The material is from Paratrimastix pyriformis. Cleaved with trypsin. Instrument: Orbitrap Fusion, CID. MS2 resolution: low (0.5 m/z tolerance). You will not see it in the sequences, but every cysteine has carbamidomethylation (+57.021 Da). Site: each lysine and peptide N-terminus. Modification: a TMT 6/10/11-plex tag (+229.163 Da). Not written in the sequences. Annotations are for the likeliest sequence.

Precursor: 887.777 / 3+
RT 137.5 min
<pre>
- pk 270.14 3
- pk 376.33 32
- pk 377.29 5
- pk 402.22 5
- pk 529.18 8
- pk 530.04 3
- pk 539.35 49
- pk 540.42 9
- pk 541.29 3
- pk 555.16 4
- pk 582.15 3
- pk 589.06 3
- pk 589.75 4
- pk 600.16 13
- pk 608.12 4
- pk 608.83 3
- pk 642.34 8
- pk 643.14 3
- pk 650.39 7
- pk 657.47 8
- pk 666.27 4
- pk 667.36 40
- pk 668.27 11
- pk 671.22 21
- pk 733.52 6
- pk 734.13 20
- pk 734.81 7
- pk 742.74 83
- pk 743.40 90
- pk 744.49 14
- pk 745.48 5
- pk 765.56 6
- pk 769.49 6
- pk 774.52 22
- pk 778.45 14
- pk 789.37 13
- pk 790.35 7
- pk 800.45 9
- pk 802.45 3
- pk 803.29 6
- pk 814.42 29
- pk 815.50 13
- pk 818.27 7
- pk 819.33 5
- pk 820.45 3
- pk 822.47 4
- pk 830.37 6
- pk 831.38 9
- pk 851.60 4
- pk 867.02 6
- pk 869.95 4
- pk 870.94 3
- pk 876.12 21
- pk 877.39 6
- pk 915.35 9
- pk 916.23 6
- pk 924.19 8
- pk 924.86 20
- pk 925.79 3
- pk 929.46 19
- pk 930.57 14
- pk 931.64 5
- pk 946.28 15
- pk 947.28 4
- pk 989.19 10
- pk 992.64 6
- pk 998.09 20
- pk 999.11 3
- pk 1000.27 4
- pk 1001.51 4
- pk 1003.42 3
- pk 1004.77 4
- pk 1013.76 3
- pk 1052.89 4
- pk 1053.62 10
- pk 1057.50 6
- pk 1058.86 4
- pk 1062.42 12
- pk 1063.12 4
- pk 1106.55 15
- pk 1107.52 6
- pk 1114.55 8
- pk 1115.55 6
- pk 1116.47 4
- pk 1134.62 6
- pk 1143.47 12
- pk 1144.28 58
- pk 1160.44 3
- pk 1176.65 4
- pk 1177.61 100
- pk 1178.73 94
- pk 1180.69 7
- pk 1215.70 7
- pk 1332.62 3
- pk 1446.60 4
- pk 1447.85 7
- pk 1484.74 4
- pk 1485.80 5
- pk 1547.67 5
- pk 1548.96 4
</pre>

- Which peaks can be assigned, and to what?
  - y1, 376.33
- y2, 539.35
- y2++, 270.14
- y3, 667.36
- y4, 814.42
- y7, 1057.50
- y8, 1114.55
- y9, 1215.70
- y12, 1484.74
- y12++, 742.74
- y13++, 778.45
- b4, 642.34
- b5, 789.37
- b8, 1106.55
- b9, 1177.61
- b12, 1446.60
- b13, 1547.67
- b13++, 774.52
- b15++, 831.38
- b17++, 924.86
- b18++, 998.09
- b19++, 1062.42
- b20++, 1143.47
- y3-NH3, 650.39
- b17-H2O++, 915.35
- b18-H2O++, 989.19
- y1 isotope, 377.29
- y2 isotope, 540.42
- b4 isotope, 643.14
- y3 isotope, 668.27
- b5 isotope, 790.35
- y4 isotope, 815.50
- b8 isotope, 1107.52
- y8 isotope, 1115.55
- b9 isotope, 1178.73
- y12 isotope, 1485.80

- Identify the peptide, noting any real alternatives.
  LGEIFSDDAPGDTGGDAFQYK 98%

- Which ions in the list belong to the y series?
  y1, y2, y3, y4, y7, y8, y9, y12 and y13.